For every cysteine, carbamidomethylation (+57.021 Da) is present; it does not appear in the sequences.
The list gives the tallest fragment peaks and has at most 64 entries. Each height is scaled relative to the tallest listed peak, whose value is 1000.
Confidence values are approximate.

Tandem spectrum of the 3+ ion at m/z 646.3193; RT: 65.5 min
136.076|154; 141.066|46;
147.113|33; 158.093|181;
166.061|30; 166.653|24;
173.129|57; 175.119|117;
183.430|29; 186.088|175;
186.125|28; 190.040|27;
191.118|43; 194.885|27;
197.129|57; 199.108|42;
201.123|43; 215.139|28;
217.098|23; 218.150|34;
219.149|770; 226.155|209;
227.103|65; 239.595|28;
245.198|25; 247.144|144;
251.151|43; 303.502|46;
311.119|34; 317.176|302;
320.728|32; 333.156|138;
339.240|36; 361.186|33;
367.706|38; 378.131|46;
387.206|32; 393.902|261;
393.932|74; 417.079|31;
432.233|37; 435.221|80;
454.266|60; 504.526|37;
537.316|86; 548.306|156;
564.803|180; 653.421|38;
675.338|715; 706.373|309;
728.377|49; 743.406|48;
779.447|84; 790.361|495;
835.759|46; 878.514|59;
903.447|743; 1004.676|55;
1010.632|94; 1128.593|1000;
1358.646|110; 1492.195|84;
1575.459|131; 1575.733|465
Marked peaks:
- y1 +R, 175.119
- y3 +WA, 432.233
- y5 +GW, 675.338
- y6 +D, 790.361
- y7 +I, 903.447
- y9 +PK, 1128.593
- y9²⁺, 564.803
- y11 +DD, 1358.646
- b2 +FV, 247.144
- b3 +N, 361.186
- y1-NH3, 158.093
- a2, 219.149
- internal NA, 186.088
- internal PK, 226.155
- internal NAF, 333.156
- internal PKI, 339.240
- internal FDD, 378.131
- internal DPKI, 454.266
Peptide matches:
1) FVNAFDDPKIDGWWAR: 99%
Mods: none | Molecular formula: C92H125N23O24 | Intensity explained: 59% | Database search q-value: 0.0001 | Taxon: Schistosoma mansoni | Neutral mass: 1935.936 Da | Residues the ladder does not order: F1-V2, A4-F5, P8-K9, G12-W13, W14-A15

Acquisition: The sample was obtained from Schistosoma mansoni. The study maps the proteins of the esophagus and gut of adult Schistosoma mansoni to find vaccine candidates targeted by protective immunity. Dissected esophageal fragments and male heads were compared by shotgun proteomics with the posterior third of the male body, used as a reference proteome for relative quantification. Recorded for this sample: material: esophageal fragment; time: adult, 45 days after mouse infection. The protease here was trypsin.